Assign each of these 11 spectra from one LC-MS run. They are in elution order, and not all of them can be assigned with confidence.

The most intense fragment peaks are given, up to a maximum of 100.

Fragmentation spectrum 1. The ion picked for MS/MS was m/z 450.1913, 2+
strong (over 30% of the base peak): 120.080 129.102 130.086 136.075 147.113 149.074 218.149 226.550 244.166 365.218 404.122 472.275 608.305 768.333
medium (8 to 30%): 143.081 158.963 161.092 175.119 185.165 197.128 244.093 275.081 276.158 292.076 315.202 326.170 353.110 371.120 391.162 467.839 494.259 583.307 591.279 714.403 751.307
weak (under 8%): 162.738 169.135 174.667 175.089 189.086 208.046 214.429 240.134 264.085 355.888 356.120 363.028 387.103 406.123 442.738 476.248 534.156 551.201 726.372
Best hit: MC[Carbamidomethyl]NEFAK
Posterior probability: 0.99
Peak assignments: 768.33 y6, 147.11 y1, 129.10 y1-H2O, 608.31 y5, 130.09 y1-NH3, 404.12 int(C[Carbamidomethyl]NE), 120.08 imm. F, 218.15 y2, 365.22 y3, 391.16 int(NEF), 751.31 y6-NH3, 494.26 y4, 591.28 y5-NH3, 292.08 b2, 264.09 a2, 476.25 y4-H2O, 406.12 b3

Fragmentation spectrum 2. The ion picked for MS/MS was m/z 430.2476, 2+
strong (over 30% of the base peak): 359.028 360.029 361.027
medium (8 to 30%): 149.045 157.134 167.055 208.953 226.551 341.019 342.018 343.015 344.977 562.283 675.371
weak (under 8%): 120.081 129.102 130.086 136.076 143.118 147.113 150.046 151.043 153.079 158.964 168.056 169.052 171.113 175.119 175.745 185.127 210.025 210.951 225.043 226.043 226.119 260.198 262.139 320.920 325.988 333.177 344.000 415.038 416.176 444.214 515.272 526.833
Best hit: ALITQADK
Posterior probability: 0.90
Peak assignments: 157.13 a2, 562.28 y5, 675.37 y6, 185.13 b2, 129.10 y1-H2O, 147.11 y1, 333.18 y3, 444.21 y4-NH3, 262.14 y2, 130.09 y1-NH3

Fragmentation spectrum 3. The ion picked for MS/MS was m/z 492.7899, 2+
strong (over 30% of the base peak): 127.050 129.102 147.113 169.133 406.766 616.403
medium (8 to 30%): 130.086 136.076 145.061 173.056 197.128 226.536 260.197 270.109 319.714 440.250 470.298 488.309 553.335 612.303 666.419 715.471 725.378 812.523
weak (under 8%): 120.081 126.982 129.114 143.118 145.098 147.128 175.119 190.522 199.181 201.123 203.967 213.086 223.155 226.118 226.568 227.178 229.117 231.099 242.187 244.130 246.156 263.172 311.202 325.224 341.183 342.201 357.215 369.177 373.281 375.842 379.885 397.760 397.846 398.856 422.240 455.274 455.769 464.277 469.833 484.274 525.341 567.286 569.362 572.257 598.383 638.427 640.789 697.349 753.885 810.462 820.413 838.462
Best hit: GDPVKDIIK
Posterior probability: 0.99
Peak assignments: 406.77 y7^2+, 147.11 y1, 616.40 y5, 129.10 y1-H2O, 169.13 int(PV-CO), 130.09 y1-NH3, 812.52 y7, 715.47 y6, 553.34 int(PVKDI), 666.42 int(PVKDII), 173.06 b2, 145.06 a2, 725.38 b7, 440.25 int(DPVK), 197.13 int(PV), 612.30 b6, 470.30 y4-H2O, 270.11 b3, 260.20 y2, 488.31 y4, 373.28 y3, 325.22 int(PVK), 357.22 int(KDI), 244.13 int(KD), 229.12 int(DI), 397.76 y7-H2O^2+, 464.28 y8^2+, 369.18 b4, 341.18 a4, 455.27 y8-H2O^2+, 484.27 p-NH3^2+, 838.46 b8, 242.19 y2-H2O, 342.20 int(DII), 201.12 int(DI-CO), 213.09 int(DP), 455.77 y8-NH3^2+

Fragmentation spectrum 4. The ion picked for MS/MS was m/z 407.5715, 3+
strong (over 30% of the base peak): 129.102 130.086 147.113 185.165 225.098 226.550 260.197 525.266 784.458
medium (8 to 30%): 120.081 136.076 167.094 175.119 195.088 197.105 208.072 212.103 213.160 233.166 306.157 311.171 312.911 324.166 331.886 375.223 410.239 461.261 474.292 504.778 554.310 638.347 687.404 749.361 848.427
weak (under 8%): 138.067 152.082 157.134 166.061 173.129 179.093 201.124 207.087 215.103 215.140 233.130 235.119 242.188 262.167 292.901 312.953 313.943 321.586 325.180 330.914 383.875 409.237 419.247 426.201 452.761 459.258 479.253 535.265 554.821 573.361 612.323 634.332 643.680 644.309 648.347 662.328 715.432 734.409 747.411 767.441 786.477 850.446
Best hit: LVSHPNVVDLK
Posterior probability: 0.99
Peak assignments: 784.46 y7, 260.20 y2, 147.11 y1, 185.17 a2, 129.10 y1-H2O, 525.27 int(PNVVD), 130.09 y1-NH3, 311.17 int(PNV), 324.17 int(VSH), 306.16 int(VSH-H2O), 375.22 y3, 461.26 y8^2+, 410.24 int(PNVV), 213.16 b2, 474.29 y4, 554.31 y10^2+, 504.78 y9^2+, 687.40 y6, 638.35 int(PNVVDL), 242.19 y2-H2O, 573.36 y5, 747.41 b7, 648.35 b6

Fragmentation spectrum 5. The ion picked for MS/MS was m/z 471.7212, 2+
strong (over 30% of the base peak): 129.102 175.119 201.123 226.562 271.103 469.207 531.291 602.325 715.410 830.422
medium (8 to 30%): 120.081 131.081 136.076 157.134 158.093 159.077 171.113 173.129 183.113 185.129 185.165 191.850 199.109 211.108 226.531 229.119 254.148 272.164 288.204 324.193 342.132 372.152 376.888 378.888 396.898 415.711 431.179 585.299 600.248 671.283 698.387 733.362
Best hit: ASLAMPTHD
Posterior probability: 0.99
Peak assignments: 271.10 y2, 469.21 y4, 254.15 b3-H2O, 600.25 y5, 671.28 y6, 272.16 b3, 159.08 b2, 131.08 a2, 372.15 y3

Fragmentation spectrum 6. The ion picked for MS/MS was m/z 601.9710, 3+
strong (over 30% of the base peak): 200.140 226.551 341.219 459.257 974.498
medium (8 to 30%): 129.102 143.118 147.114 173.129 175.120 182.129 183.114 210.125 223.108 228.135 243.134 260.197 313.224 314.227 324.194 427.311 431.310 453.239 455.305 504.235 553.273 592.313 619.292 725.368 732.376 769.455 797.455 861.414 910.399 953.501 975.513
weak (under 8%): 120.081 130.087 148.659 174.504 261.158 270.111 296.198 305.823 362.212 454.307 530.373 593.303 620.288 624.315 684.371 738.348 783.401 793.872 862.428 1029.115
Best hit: TVERPTLPGDNAGSSFR
Posterior probability: 0.90
Peak assignments: 553.27 y5, 797.46 b7, 173.13 a2, 183.11 b2-H2O, 769.46 a7, 175.12 y1, 504.24 y10^2+, 910.40 y9, 793.87 y15-NH3^2+, 738.35 y7, 120.08 imm. F, 624.32 y6, 684.37 b6
Another precursor seems to contribute: QVLELC[Carbamidomethyl]PTNK, 2+, precursor 601.32. Ions: 147.11 y1, 228.14 b2, 261.16 y2, 341.22 b3, 459.26 y4, 619.29 y5, 732.38 y6, 861.41 y7, 974.50 y8

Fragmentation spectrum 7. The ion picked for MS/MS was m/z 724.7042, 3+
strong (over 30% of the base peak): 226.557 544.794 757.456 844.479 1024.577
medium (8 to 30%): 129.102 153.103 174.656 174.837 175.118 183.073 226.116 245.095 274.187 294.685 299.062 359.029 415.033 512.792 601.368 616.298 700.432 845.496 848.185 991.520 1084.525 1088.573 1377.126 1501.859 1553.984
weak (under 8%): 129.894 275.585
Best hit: EKATADPGSVGAPM[Oxidation]SGVVVEVR
Posterior probability: 0.90
Peak assignments: 544.79 y10^2+, 844.48 y8, 1024.58 y10-CH4SO, 757.46 y7, 991.52 y9, 1084.53 b12, 1088.57 y10, 245.10 int(PM[Oxidation]), 274.19 y2, 616.30 b6, 601.37 y5, 512.79 y10-CH4SO^2+, 700.43 y6, 175.12 y1

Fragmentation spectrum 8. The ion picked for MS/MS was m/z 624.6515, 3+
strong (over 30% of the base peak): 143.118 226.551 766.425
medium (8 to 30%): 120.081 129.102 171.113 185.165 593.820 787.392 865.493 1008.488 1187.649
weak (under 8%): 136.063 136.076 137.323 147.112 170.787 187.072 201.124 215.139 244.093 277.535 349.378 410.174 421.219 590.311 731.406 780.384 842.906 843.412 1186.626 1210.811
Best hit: GLQGGEGSPSHVPTFVFR
Posterior probability: 0.90
Peak assignments: 766.43 y6, 143.12 a2, 865.49 y7, 787.39 y15^2+, 171.11 b2, 120.08 imm. F, 593.82 y10^2+, 843.41 y16-NH3^2+ 13C, 1186.63 y10, 244.09 int(GGE), 187.07 int(GE), 842.91 y16-NH3^2+, 421.22 int(PSHV)

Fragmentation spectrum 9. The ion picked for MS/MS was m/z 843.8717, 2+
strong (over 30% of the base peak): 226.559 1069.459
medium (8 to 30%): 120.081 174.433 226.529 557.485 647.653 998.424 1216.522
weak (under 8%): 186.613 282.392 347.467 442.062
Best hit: GLNDAFASDSFSDNAR
Posterior probability: 0.60
Peak assignments: 1069.46 y10, 998.42 y9, 1216.52 y11, 120.08 imm. F

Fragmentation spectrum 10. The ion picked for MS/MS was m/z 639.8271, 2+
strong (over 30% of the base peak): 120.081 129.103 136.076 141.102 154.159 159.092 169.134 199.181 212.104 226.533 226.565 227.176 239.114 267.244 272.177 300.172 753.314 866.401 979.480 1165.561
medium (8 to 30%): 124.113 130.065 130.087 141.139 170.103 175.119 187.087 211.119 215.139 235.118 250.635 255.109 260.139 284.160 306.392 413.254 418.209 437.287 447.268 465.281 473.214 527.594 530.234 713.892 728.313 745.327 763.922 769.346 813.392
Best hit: IWLIGYDENR
Posterior probability: 0.99
Peak assignments: 753.31 y6, 979.48 y8, 300.17 b2, 866.40 y7, 272.18 a2, 136.08 imm. Y, 159.09 imm. W, 1165.56 y9, 175.12 y1, 418.21 y3, 413.25 b3

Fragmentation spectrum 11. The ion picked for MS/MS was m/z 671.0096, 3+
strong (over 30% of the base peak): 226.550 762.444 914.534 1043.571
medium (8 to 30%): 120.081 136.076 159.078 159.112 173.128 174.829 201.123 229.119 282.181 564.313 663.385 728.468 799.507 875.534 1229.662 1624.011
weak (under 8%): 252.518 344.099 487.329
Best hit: ASDLEAYGSNQIVVFLER
Posterior probability: 0.90
Peak assignments: 762.44 y6, 663.39 y5, 564.31 y4, 875.53 y7, 120.08 imm. F, 136.08 imm. Y, 159.08 b2
Another precursor seems to contribute: LSVEDALQQVLK, 2+, precursor 671.88. Ions: 201.12 b2, 728.47 y6, 799.51 y7, 914.53 y8, 1043.57 y9

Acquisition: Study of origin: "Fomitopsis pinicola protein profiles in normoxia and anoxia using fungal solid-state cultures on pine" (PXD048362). The biological source of the sample is Fomitopsis pinicola. Proteins run briefly into SDS-PAGE, excised as a single band, trypsin digested; peptides analysed by LC-MS/MS on an Orbitrap (Q-Exactive HF / Exploris 480). Protease: trypsin. The experiment used Orbitrap Exploris 480 as its mass spectrometer.